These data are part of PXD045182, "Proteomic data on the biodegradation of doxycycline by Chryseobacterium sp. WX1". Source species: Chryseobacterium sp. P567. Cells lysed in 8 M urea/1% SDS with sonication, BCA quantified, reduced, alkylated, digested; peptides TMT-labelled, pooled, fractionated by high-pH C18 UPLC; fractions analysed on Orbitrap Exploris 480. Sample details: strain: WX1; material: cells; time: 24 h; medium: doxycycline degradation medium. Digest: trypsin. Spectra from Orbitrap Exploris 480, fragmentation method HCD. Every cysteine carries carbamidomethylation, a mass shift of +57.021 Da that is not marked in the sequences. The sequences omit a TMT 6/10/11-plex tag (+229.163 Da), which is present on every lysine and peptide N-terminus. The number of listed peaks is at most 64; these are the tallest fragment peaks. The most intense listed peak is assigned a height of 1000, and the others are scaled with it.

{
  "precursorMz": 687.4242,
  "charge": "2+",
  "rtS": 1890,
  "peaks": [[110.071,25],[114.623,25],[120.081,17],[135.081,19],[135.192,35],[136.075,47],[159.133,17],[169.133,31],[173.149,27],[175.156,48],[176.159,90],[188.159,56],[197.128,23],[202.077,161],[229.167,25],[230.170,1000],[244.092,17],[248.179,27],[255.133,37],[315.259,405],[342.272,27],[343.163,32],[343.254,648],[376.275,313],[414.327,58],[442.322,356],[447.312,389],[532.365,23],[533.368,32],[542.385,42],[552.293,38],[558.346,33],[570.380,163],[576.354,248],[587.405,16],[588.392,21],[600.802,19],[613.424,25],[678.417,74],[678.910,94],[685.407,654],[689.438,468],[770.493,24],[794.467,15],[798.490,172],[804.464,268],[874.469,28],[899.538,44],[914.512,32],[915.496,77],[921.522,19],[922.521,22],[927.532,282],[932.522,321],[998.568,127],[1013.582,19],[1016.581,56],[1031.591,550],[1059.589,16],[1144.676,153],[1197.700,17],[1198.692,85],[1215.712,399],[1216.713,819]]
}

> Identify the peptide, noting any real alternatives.
IVQDIEAK
Certainty: near certain

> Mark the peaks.
ion	m/z
y1	376.275
y2	447.312
y3	576.354
y4	689.438
y5	804.464
y6	932.522
y7	1031.591
b1	343.254
b2	442.322
b3	570.380
b4	685.407
b5	798.490
b6	927.532
b7	998.568
y3-H2O	558.346
y6-H2O	914.512
y6-NH3	915.496
y7-H2O	1013.582
a1	315.259
a2	414.327
a3	542.385
a5	770.493
a6	899.538
precursor-H2O(2+)	678.417
precursor-NH3(2+)	678.910
int QD	244.092
int VQD	343.163
whole tag	230.170

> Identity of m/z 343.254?
The peak at m/z 343.254 comes from b1, that is, the first residue (I), charge 1+.